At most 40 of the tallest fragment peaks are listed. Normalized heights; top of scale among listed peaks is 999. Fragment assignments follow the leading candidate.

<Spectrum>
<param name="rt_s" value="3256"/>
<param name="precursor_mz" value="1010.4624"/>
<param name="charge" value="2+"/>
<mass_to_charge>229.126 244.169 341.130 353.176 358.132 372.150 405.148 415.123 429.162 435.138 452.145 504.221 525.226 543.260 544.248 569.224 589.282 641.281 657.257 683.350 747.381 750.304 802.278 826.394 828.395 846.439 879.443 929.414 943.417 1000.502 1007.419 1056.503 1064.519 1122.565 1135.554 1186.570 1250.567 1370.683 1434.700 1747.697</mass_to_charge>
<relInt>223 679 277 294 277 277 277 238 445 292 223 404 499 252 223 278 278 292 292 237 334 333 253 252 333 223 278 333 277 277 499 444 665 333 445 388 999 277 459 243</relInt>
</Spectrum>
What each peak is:
| m/z | ion |
|---|---|
| 244.17 | y2 |
| 372.15 | ENQ internal |
| 405.15 | DAAM[Oxidation] internal |
| 569.22 | b5-NH3 |
| 747.38 | y7 |
| 846.44 | y8 |
| 1064.52 | y10 |
| 1135.55 | y11 |
| 1250.57 | y12 |
| 1434.70 | y14 |
Likeliest peptide: VENQDAIDAAM[Oxidation]VGM[Oxidation]LADPK, probability 0.90
Mods: oxidation on M11 and oxidation on M14
Elemental formula: C83H138N22O32S2
Matched intensity: 33%
Bond coverage: 7 of 18
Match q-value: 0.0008
Residues the ladder does not order: V1-D5, A6-I7, A10-M11, G13-D17, P18-K19

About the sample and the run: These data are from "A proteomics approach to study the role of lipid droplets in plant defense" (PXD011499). Biological source: Arabidopsis thaliana. The study asks whether lipid droplets take part in plant immunity. Lipid droplets were isolated from Arabidopsis leaves infected with Pseudomonas syringae pv. tomato DC3000 avrRpm1 (24 h and 72 h) and from senescent leaves, and their proteomes were analysed. Only one run is deposited. Recorded for this sample: material: leaf lipid droplets. For digestion, trypsin was used. Note that the instrument was TripleTOF 5600.